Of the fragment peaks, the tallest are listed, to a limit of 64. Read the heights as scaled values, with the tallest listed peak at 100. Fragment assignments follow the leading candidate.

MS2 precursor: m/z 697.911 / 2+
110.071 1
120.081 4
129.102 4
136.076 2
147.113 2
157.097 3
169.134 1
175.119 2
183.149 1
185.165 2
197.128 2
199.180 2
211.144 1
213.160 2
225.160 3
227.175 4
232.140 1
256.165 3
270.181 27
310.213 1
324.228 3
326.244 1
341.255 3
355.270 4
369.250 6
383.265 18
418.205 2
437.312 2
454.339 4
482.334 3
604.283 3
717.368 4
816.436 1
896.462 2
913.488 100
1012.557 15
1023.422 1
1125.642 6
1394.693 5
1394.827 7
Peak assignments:
175.119 y_1+ +R
232.140 y_2+ +G
418.205 y_4+ +GE
604.283 y_5+ +W
717.368 y_6+ +I
816.436 y_7+ +V
913.488 y_8+ +P
1012.557 y_9+ +V
1125.642 y_10+ +L
157.097 b_2+ +GV
270.181 b_3+ +L
383.265 b_4+ +L
482.334 b_5+ +V
896.462 y_8-NH3+
129.102 a_2+
355.270 a_4+
454.339 a_5+
169.134 int VP-CO
185.165 int VL-CO
197.128 int VP
199.180 int LL-CO
213.160 int VL
227.175 int LL
310.213 int LVP
326.244 int VLL
Matches:
1) GVLLVPVIWGEGR	confident
Monoisotopic mass: 1393.8082 Da
Matched intensity: 83%
Bond coverage: 10 of 12
Order not shown by the fragments: G1-V2, G10-E11

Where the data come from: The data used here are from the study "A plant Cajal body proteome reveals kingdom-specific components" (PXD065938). Sampled organism(s): Nicotiana benthamiana. Recorded for this sample: material: leaf nuclear fractions and isolated Cajal bodies; extract: fluorescence-activated sorted nuclei and particles, crosslink reversed; method: label-free, Orbitrap Exploris 480, top20 HCD; pooled peak list. Protease used: trypsin. Note that fragments of known charge are reported as if singly charged.